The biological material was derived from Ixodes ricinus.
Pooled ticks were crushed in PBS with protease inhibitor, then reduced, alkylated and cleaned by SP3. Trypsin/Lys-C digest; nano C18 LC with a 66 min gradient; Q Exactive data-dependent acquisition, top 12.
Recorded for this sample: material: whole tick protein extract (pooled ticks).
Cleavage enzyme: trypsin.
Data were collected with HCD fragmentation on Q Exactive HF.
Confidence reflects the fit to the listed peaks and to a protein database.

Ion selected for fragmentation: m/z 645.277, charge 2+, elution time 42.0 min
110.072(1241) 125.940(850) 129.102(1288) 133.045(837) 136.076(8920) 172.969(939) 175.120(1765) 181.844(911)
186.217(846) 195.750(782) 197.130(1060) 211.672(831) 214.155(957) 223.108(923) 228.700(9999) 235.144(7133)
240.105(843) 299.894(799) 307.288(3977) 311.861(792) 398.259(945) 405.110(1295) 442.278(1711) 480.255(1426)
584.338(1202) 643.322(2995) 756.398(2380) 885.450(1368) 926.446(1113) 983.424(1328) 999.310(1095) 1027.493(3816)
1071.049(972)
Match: C[Carbamidomethyl]DEEIYTFGR [near certain, 99%]
Mods: carbamidomethylation on C1 | Explained intensity: 28% | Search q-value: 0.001 | Protein: Putative vitellogenin (A0A6B0VBT1) | Residues: 186-195 | Protein's organism: Ixodes ricinus | Residues whose order the peaks leave open: C1-E3, E4-I5, T7-G9
Matched peaks: a1+ (133.045), imm. Y (136.076), y1+ (175.120), b3+ (405.110), y4+ (480.255), y5+ (643.322), y7+ (885.450)